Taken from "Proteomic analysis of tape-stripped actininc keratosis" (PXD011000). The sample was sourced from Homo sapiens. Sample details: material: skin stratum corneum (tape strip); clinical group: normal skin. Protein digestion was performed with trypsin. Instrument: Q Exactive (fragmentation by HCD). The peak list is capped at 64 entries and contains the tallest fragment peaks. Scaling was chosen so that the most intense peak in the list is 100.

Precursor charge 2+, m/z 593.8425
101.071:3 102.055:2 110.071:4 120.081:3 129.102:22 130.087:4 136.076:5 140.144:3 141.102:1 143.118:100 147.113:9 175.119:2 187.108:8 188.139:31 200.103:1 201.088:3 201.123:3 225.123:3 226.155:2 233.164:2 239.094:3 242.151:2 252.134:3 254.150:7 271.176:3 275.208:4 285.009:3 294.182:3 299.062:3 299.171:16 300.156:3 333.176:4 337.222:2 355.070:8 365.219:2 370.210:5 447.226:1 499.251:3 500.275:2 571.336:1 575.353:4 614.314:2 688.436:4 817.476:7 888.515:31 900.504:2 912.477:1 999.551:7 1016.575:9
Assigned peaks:
101.071,imm(Q)
102.055,imm(E)
129.102,y1-H2O+
130.087,y1-NH3+
143.118,a1+
147.113,y1+
200.103,internal QA
201.088,internal AE
201.123,internal IS
271.176,a2+
275.208,y2+
299.171,b2+
370.210,b3+
499.251,b4+
500.275,y9-NH3++
575.353,y5+
688.436,y6+
817.476,y7+
888.515,y8+
912.477,b8+
999.551,y9-NH3+
1016.575,y9+
Best match: [Carbamidomethyl]-LQAEISNVKK
Confidence in the match: 90%
Monoisotopic mass: 1185.6717 Da; Error: -1.1 ppm; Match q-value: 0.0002; Protein's organism: Homo sapiens; Observed mass: 1185.670 Da